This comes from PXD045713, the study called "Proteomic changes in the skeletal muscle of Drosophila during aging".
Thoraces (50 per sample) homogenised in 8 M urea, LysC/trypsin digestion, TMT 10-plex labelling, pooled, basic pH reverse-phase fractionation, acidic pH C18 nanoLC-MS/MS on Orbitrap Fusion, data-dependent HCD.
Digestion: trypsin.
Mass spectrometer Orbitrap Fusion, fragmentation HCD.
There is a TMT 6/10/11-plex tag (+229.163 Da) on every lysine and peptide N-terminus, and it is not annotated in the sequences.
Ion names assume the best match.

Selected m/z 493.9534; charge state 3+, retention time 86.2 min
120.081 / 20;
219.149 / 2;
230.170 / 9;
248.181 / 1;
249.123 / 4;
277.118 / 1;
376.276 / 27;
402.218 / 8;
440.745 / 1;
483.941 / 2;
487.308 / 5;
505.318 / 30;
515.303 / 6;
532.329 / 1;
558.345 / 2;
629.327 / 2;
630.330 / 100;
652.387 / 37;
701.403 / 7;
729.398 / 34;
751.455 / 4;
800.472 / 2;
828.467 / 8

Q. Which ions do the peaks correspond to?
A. 376.276 = y1, 505.318 = y2, 652.387 = y3, 751.455 = y4, 402.218 = b2, 515.303 = b3, 630.330 = b4, 729.398 = b5, 828.467 = b6, 487.308 = a3, 701.403 = a5, 800.472 = a6, 249.123 = int. FE-CO, 277.118 = int. FE, 120.081 = immonium F, 230.170 = cleaved tag

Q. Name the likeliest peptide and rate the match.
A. GDLDVVFEK
Confidence: 0.99

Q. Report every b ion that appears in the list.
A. b2, b3, b4, b5 and b6.

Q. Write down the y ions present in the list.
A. y1, y2, y3 and y4.